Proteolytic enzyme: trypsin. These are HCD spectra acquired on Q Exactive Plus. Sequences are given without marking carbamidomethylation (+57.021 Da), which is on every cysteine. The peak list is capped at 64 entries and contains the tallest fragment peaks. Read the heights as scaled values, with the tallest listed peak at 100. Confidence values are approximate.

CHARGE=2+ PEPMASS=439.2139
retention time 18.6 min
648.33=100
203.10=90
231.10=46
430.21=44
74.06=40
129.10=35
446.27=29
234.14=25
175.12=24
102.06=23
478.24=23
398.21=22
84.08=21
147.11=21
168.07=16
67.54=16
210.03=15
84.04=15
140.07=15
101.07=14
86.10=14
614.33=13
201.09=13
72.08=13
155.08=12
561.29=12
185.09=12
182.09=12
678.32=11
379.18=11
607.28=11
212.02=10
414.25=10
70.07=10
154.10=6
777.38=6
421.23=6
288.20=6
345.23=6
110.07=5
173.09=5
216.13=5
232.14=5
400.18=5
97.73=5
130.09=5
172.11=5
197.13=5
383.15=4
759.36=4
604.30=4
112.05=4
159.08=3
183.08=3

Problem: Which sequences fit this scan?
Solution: QAAEVM[+15.9949]GR
Confidence in the match: 99%
Alternatives: -

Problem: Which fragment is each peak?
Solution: p-H2O++ at 430.21; y1 at 175.12; E immonium at 102.06; y4 at 478.24; E-H2O immonium at 84.04; a1 at 101.07; y6-CH4SO at 614.33; V immonium at 72.08; b2-H2O at 182.09; y6 at 678.32; y3 at 379.18; y5 at 607.28; y4-CH4SO at 414.25; y2 at 232.14; b4 at 400.18; a2 at 172.11; b4-NH3 at 383.15; b2-NH3 at 183.08

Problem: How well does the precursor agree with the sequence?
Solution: With a calculated m/z of 439.2135, the error comes to +1.0 ppm.